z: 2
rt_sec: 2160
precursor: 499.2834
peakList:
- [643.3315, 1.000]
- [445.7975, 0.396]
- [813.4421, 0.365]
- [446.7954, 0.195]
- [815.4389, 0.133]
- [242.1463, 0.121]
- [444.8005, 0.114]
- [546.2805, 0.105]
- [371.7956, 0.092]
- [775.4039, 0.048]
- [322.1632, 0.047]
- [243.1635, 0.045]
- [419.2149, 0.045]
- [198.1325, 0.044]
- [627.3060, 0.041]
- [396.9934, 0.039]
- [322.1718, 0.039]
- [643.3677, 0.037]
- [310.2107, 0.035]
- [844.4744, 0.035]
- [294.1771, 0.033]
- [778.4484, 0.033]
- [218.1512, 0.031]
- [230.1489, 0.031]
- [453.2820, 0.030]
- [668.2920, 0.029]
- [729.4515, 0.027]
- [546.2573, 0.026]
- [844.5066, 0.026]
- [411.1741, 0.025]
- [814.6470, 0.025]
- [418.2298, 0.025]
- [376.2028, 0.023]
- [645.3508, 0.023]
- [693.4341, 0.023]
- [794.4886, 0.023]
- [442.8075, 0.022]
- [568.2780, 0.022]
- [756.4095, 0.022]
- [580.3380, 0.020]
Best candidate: ALGLPQGWR, probability 0.99
PTMs: none
Chemical formula: C46H72N14O11
Mass error: +1.8 ppm
Backbone bonds with an ion: 5 of 8
Fragment assignments:
- b3, 242.1463
- y5++, 322.1718
- y4, 546.2805
- b6, 580.3380
- y5, 643.3315
- y6, 756.4095
- y7, 813.4421

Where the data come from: The sample material stems from Brucella abortus. Experimental condition: material: cell lysate; extract: Strep-tag affinity pull-down of MpcA (MagStrep XT beads). Peptides were produced with trypsin as the protease. The experiment used timsTOF Pro as its mass spectrometer.